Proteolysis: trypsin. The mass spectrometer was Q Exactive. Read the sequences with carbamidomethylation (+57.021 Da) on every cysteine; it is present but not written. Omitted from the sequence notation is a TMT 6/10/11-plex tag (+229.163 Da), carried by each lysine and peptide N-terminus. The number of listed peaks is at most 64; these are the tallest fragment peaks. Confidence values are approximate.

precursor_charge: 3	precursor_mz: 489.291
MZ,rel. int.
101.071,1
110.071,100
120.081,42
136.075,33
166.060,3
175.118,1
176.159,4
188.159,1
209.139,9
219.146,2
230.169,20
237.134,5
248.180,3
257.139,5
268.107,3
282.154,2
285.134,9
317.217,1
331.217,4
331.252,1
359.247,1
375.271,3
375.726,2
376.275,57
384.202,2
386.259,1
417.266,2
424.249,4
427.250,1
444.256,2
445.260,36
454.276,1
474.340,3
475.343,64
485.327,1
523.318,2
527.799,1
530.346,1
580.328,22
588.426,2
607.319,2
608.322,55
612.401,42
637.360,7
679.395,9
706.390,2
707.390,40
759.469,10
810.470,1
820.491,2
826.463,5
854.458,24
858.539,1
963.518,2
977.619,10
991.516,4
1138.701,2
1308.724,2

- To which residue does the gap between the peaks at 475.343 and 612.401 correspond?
  gap=137.058; residue=histidine (H); residue mass=137.059

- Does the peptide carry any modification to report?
  None.

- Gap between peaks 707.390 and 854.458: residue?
  A residue mass of 147.068, that of phenylalanine (F), matches the observed gap of 147.068.

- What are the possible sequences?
  1. TNYVFHVK (very strong)

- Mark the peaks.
  110.071 immonium H; 120.081 immonium F; 136.075 immonium Y; 209.139 HV-28 internal; 230.169 tag ion; 237.134 HV internal; 257.139 FH-28 internal; 285.134 FH internal; 331.217 b(1); 359.247 y(1)-17; 376.275 y(1); 384.202 VFH internal; 417.266 a(2); 427.250 b(2)-18; 445.260 b(2); 475.343 y(2); 580.328 a(3); 608.322 b(3); 612.401 y(3); 679.395 a(4); 707.390 b(4); 759.469 y(4); 826.463 a(5); 854.458 b(5); 858.539 y(5); 963.518 a(6); 991.516 b(6)

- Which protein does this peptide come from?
  Uncharacterized protein (NEMVEDRAFT_v1g200800, A7RQZ8), residues 272 to 279.

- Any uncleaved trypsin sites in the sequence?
  Zero missed sites.

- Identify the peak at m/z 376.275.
  That peak, m/z 376.275, is y(1): the last residue (K), charge 1+.

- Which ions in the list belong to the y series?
  y1, y2, y3, y4 and y5.